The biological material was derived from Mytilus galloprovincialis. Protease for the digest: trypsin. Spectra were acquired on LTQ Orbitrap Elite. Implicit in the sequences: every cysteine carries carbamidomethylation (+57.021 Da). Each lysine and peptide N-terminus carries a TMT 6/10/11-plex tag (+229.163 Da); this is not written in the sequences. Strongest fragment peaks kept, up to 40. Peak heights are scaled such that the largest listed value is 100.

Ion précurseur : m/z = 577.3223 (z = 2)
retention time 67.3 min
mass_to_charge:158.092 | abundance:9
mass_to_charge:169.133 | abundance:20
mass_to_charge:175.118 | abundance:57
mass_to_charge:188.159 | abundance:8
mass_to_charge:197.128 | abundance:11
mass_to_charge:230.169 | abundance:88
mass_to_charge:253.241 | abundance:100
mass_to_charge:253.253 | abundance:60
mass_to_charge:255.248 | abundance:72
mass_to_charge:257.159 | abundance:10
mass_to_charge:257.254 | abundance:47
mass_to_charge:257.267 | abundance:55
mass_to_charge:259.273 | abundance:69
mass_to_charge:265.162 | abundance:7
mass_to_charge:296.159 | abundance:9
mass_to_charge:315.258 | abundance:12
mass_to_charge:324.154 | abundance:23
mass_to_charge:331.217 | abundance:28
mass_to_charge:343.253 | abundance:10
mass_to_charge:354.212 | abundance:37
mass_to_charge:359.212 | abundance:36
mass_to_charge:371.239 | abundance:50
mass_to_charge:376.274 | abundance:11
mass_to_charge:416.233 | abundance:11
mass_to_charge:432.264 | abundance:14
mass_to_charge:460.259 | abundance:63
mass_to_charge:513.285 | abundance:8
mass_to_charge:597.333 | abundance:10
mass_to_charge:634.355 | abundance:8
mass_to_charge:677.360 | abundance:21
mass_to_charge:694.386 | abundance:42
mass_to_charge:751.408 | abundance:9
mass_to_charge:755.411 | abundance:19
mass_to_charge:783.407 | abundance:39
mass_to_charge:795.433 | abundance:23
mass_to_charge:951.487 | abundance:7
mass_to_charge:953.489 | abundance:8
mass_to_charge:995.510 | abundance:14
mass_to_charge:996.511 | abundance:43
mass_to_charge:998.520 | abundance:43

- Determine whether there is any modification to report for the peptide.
  None to report.

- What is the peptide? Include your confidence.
  ETPPEPVR
Conf.: very strong, 99%

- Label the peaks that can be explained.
  175.12	y1
371.24	y3
597.33	y5
694.39	y6
795.43	y7
359.21	b1
460.26	b2
783.41	b5
158.09	y1-NH3
257.16	y2-NH3
354.21	y3-NH3
677.36	y6-NH3
331.22	a1
432.26	a2
755.41	a5
296.16	internal TPP
324.15	internal PPE
230.17	whole tag

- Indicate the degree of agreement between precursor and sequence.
  The theoretical m/z is 577.3244, which gives an error of -3.6 ppm.